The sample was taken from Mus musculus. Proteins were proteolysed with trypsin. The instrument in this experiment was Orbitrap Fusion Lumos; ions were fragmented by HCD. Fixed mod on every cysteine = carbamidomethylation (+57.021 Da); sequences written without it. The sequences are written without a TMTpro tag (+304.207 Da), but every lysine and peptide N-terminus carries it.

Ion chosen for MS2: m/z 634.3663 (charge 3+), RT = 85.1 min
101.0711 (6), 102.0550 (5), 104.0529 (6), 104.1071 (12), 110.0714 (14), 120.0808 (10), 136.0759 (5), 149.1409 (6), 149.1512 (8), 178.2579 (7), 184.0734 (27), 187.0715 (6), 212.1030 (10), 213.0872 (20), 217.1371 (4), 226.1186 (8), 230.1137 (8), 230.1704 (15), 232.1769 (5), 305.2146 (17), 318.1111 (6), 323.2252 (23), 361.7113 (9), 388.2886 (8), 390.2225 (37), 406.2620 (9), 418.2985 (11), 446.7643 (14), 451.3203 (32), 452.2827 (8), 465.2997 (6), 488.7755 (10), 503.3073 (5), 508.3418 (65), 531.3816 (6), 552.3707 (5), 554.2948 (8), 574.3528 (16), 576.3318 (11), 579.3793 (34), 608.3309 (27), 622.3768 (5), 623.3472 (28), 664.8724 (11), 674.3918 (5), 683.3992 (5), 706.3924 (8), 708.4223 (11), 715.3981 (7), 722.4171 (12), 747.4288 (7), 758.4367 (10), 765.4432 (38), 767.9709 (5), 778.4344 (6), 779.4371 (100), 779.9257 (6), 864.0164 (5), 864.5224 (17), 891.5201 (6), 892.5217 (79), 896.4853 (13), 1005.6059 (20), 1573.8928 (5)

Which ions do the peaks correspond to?
451.3203 (y1) | 508.3418 (y2) | 579.3793 (y3) | 708.4223 (y4) | 765.4432 (y5) | 896.4853 (y6) | 452.2827 (b1) | 623.3472 (b3) | 722.4171 (b4) | 779.4371 (b5) | 892.5217 (b6) | 1005.6059 (b7) | 747.4288 (y5-H2O) | 864.5224 (a6) | 187.0715 (int. GE) | 318.1111 (int. MGE) | 102.0550 (imm(E)) | 104.0529 (imm(M)) | 120.0808 (imm(F)) | 305.2146 (tag ion)

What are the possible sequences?
FGNVGLLMGEAGK
Posterior probability: 0.99

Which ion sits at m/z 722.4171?
Peak at m/z 722.4171, assigned b4: the first 4 residues (FGNV), charge 1+.

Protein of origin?
Very long-chain specific acyl-CoA dehydrogenase, mitochondrial (Acadvl, P50544), residues 496 to 508.

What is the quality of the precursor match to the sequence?
Against the calculated m/z of 634.3652, the error is +1.7 ppm.

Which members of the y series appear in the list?
y1, y2, y3, y4, y5 and y6.